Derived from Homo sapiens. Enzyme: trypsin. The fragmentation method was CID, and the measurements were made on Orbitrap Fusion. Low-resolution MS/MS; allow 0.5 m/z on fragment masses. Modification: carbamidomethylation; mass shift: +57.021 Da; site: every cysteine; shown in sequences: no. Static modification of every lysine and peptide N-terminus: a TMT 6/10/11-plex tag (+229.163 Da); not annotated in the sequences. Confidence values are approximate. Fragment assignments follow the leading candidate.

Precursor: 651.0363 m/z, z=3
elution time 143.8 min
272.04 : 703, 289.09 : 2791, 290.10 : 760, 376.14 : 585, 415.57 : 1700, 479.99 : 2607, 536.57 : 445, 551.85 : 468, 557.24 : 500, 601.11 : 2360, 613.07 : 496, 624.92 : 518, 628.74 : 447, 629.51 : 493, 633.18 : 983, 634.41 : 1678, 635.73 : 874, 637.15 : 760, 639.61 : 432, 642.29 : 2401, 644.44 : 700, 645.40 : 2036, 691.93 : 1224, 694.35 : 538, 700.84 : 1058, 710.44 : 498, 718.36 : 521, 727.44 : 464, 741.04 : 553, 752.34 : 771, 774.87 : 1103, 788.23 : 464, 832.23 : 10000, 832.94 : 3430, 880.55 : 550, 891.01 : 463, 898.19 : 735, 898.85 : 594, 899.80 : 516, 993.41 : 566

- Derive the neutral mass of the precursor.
  With 1.00728 as the proton mass, (m/z − 1.00728) × 3 = 1950.087 Da.

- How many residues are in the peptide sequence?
  12 residues long.

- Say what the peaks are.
  289.09: y2 | 376.14: y6²⁺ | 993.41: y8 | 415.57: b3²⁺ | 479.99: b4²⁺ | 536.57: b5²⁺ | 601.11: b6²⁺ | 644.44: b7²⁺ | 774.87: b9²⁺ | 832.23: b10²⁺ | 691.93: b8-H2O²⁺ | 700.84: b8²⁺ or b2 | 645.40: prec-H2O³⁺

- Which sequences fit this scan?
  KLEEIESLFDNR
Probability correct: 99%